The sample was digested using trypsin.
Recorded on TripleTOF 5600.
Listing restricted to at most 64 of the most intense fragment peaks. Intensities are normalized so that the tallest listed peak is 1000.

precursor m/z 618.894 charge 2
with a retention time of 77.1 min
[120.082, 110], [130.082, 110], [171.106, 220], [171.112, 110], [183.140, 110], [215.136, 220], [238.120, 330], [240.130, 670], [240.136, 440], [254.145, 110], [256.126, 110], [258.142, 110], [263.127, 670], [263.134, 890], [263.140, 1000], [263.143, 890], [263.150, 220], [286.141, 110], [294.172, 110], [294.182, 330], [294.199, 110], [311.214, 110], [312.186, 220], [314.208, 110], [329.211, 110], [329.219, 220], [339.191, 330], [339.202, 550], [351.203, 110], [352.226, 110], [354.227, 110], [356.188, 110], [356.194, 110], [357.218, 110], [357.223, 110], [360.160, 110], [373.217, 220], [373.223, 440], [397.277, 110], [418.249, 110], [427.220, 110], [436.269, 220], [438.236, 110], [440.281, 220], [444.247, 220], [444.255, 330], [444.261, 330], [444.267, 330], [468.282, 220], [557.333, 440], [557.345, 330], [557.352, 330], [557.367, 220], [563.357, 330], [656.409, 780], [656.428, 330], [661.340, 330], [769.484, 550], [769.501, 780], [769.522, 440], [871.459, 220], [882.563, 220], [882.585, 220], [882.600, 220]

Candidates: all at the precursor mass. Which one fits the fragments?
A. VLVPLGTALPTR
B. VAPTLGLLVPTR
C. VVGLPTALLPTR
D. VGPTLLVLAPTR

Choose D, VGPTLLVLAPTR.

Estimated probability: 0.99
Matched peaks: y6 = 656.409, y7 = 769.501, y4 = 444.255, y5 = 557.345, b6-H2O = 563.357, y3 = 373.217, b5 = 468.282, y8 = 882.585, b3 = 254.145, y3-NH3 = 356.194